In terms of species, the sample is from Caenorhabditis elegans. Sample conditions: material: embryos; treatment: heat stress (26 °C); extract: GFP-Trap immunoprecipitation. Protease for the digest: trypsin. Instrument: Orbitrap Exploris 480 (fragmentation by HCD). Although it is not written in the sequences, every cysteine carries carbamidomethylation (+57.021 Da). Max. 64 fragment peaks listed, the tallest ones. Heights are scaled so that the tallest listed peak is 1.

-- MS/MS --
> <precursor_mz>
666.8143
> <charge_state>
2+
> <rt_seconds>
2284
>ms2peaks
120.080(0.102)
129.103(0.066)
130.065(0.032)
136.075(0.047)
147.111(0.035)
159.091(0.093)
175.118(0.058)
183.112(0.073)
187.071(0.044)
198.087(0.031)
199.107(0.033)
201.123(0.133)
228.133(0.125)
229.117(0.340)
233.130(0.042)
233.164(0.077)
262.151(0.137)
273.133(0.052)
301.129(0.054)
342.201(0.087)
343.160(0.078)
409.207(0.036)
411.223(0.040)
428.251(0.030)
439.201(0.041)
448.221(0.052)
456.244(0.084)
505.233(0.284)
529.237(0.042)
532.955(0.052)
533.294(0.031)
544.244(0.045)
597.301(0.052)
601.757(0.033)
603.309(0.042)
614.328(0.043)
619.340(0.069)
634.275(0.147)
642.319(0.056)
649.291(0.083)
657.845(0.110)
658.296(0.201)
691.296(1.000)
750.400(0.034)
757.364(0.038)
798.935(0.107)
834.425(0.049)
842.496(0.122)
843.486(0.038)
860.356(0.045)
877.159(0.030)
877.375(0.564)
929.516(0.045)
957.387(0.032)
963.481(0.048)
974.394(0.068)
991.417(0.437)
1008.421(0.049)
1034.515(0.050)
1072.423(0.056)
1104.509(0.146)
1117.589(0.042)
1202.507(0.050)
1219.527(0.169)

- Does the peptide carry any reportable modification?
  Negative.

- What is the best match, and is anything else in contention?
  IDLNWGEGGESR
Probability: 99%

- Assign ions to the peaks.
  {"175.118": "y1", "262.151": "y2", "505.233": "y5", "634.275": "y6", "691.296": "y7", "877.375": "y8", "991.417": "y9", "1104.509": "y10", "1219.527": "y11", "229.117": "b2", "342.201": "b3", "456.244": "b4", "642.319": "b5", "860.356": "y8-NH3", "974.394": "y9-NH3", "544.244": "y10-NH3^2", "1202.507": "y11-NH3", "601.757": "y11-NH3^2", "201.123": "a2", "428.251": "a4", "614.328": "a5", "658.296": "precursor-NH3^2", "187.071": "internal GE", "228.133": "internal LN", "273.133": "internal NW-CO", "301.129": "internal NW", "343.160": "internal DLN", "529.237": "internal DLNW", "159.091": "imm. W"}

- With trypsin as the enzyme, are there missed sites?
  Missed cleavages: none.

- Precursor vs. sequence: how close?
  Calculation gives m/z 666.8126, hence an error of +2.6 ppm.

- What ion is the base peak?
  m/z 691.296 represents y7, namely the last 7 residues (GEGGESR), charge 1+.